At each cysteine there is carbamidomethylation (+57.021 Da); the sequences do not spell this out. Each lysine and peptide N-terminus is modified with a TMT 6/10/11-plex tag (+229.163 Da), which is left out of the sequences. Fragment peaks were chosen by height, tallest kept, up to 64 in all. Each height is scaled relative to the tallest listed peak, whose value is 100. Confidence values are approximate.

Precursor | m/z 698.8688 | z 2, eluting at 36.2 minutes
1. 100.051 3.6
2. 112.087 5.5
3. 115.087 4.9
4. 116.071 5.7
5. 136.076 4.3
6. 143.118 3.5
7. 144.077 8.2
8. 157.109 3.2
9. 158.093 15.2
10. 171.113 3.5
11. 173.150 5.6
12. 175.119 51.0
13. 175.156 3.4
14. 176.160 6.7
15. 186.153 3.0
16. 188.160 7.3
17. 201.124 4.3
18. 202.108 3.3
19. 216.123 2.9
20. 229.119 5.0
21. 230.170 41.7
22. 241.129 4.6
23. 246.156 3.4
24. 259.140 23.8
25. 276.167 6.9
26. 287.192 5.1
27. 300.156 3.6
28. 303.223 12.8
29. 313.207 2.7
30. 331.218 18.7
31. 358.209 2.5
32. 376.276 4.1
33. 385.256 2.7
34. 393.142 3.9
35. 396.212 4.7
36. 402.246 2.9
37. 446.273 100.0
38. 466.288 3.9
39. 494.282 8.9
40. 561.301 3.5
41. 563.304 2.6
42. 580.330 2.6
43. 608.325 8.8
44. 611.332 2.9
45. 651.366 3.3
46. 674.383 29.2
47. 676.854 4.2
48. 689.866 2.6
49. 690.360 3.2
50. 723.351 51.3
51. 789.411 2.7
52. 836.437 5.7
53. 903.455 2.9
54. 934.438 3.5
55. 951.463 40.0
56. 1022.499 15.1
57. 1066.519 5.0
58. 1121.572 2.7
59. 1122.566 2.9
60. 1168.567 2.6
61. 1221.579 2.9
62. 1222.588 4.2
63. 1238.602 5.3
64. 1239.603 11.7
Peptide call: TYNDIDAVTR
Estimated confidence: near certain
Alternatives: none found
Modifications: only the fixed ones
Formula: C57[13C]4H98N15[15N]O21
Calculated mass: 1395.7197 Da
Precursor error: +2.4 ppm
Share of listed intensity explained: 80%
Cleavages seen: 9 of 9
Matched peaks: {"y4": 446.273, "b4": 723.351, "y1": 175.119, "whole tag": 230.170, "b6": 951.463, "y6": 674.383, "y2-NH3": 259.140, "b1": 331.218, "y1-NH3": 158.093, "b7": 1022.499, "a1": 303.223, "b2": 494.282, "b3": 608.325, "y2": 276.167, "b5": 836.437, "immonium R-NH3": 112.087, "y9": 1066.519, "int(DI)": 229.119, "int(VT)": 201.124, "immonium Y": 136.076, "int(YND)": 393.142, "a2": 466.288, "int(IDA)": 300.156, "int(AV)": 171.113, "y5": 561.301, "b6-NH3": 934.438, "int(AV-CO)": 143.118, "y1-H2O": 157.109, "precursor-NH3 2+": 690.360, "y8": 903.455, "b8 isotope": 1122.566, "y7": 789.411, "b8": 1121.572, "precursor-H2O 2+": 689.866, "a3": 580.330, "y3-NH3": 358.209}

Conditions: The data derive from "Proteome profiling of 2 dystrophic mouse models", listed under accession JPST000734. Source species: Mus musculus. Sample details: strain: C57BL/6 background; material: tibialis anterior muscle; health: mixed: healthy and Duchenne muscular dystrophy models; time: 16 weeks of age; multiplexed genotypes: wild type, mdx, mdx52 (3 mice each); fraction: IEF fraction 25. The digesting enzyme was trypsin. The peptide ions were fragmented by HCD; the mass spectrometer was Q Exactive.